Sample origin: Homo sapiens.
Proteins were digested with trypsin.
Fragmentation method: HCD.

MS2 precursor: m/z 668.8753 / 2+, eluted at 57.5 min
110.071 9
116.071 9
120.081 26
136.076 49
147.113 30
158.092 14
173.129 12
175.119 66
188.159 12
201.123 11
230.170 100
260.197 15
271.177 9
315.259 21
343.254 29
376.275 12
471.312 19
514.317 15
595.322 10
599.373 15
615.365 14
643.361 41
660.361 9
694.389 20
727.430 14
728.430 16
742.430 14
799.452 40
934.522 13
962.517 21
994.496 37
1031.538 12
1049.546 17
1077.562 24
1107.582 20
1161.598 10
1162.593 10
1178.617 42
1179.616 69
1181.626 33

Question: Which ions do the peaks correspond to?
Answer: 175.119 (y1); 595.322 (y5); 694.389 (y6); 994.496 (y9); 343.254 (b1); 514.317 (b3); 643.361 (b4); 742.430 (b5); 799.452 (b6); 962.517 (b7); 1049.546 (b8); 158.092 (y1-NH3); 271.177 (y2-NH3); 1031.538 (b8-H2O); 315.259 (a1); 615.365 (a4); 934.522 (a7); 660.361 (parent-NH3²⁺); 173.129 (int. SI-CO); 201.123 (int. SI); 136.076 (imm(Y)); 230.170 (cleaved tag)

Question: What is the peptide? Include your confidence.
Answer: {"[TMT6plex]-LGNEVGYSIR": "99%"}

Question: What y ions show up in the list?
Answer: y1, y5, y6 and y9.

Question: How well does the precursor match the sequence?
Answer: m/z calculated: 668.8748. Resulting error: +0.8 ppm.

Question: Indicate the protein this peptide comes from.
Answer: Pre-mRNA-splicing factor ATP-dependent RNA helicase DHX16 (DHX16, O60231), residues 473 to 482.